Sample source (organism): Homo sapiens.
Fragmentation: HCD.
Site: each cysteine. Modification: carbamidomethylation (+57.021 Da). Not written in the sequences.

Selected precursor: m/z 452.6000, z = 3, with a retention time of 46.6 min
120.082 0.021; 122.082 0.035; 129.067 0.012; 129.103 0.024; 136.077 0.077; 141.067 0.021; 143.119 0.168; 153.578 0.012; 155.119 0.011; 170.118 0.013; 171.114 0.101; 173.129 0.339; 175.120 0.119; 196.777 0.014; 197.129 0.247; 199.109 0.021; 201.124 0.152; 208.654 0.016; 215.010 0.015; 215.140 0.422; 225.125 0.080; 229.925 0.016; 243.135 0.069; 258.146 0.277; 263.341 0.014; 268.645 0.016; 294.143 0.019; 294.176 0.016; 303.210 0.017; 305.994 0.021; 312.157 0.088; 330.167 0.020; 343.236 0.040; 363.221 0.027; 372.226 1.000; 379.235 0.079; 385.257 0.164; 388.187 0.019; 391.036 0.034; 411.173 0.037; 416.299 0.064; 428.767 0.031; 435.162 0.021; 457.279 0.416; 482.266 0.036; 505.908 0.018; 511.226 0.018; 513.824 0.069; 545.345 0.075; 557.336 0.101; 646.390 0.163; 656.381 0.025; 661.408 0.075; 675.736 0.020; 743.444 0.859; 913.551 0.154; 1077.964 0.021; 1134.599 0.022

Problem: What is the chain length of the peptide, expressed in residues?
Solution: The peptide has 12 residues.

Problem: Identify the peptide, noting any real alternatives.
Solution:
1. ELSLGLPTELKR (90%)

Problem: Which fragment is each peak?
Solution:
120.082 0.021 [n/a]; 122.082 0.035 [n/a]; 129.067 0.012 [n/a]; 129.103 0.024 [n/a]; 136.077 0.077 [n/a]; 141.067 0.021 [n/a]; 143.119 0.168 [internal LG-CO]; 153.578 0.012 [n/a]; 155.119 0.011 [n/a]; 170.118 0.013 [n/a]; 171.114 0.101 [internal LG]; 173.129 0.339 [internal LS-CO]; 175.120 0.119 [y1]; 196.777 0.014 [n/a]; 197.129 0.247 [n/a]; 199.109 0.021 [internal PT]; 201.124 0.152 [internal LS]; 208.654 0.016 [y3++]; 215.010 0.015 [n/a]; 215.140 0.422 [a2]; 225.125 0.080 [b2-H2O]; 229.925 0.016 [n/a]; 243.135 0.069 [b2]; 258.146 0.277 [internal SLG]; 263.341 0.014 [n/a]; 268.645 0.016 [n/a]; 294.143 0.019 [n/a]; 294.176 0.016 [n/a]; 303.210 0.017 [n/a]; 305.994 0.021 [n/a]; 312.157 0.088 [b3-H2O]; 330.167 0.020 [b3]; 343.236 0.040 [n/a]; 363.221 0.027 [y6-H2O++]; 372.226 1.000 [y6++]; 379.235 0.079 [n/a]; 385.257 0.164 [n/a]; 388.187 0.019 [n/a]; 391.036 0.034 [n/a]; 411.173 0.037 [n/a]; 416.299 0.064 [y3]; 428.767 0.031 [y7++]; 435.162 0.021 [n/a]; 457.279 0.416 [y8++]; 482.266 0.036 [b5-H2O]; 505.908 0.018 [n/a]; 511.226 0.018 [n/a]; 513.824 0.069 [y9++]; 545.345 0.075 [y4]; 557.336 0.101 [y10++]; 646.390 0.163 [y5]; 656.381 0.025 [n/a]; 661.408 0.075 [n/a]; 675.736 0.020 [n/a]; 743.444 0.859 [y6]; 913.551 0.154 [y8]; 1077.964 0.021 [n/a]; 1134.599 0.022 [n/a]